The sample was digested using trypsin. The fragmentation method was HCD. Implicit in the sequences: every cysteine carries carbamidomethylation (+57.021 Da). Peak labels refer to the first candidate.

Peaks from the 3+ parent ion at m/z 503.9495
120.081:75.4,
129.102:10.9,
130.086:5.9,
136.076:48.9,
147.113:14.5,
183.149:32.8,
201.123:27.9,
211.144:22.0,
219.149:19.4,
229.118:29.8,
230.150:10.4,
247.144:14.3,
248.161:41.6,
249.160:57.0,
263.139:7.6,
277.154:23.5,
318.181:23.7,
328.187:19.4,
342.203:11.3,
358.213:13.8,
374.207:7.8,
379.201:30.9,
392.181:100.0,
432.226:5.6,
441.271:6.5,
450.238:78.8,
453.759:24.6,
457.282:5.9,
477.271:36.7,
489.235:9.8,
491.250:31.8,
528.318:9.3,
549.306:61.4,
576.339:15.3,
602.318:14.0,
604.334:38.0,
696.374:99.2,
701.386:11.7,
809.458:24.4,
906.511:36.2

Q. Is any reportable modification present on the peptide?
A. The answer is no.

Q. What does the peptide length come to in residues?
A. 13 residues long.

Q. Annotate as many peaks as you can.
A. [(120.081, "Imm-F"), (129.102, "y1-18"), (130.086, "y1-17"), (136.076, "Imm-Y"), (147.113, "y1"), (183.149, "int PL-28"), (201.123, "int ID-28"), (211.144, "int PL"), (219.149, "int FV-28"), (229.118, "int ID"), (230.150, "y2-18"), (247.144, "int FV"), (248.161, "y2"), (249.160, "a2"), (277.154, "b2"), (318.181, "int FVA"), (328.187, "int DIV"), (342.203, "int IDI"), (358.213, "int PLF"), (379.201, "y3"), (392.181, "b3"), (432.226, "y4-18"), (441.271, "int IDIV"), (450.238, "y4"), (453.759, "y8(2+)"), (457.282, "int VPLF"), (528.318, "int PLFVA"), (549.306, "y5"), (576.339, "a5"), (604.334, "b5"), (696.374, "y6"), (701.386, "b6"), (809.458, "y7"), (906.511, "y8")]

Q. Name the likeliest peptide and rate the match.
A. YIDIVPLFVAMTK
Chance of being right: 0.99

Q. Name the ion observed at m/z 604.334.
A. The peak at m/z 604.334 is the ion b5, which here means the first 5 residues (YIDIV), charge 1+.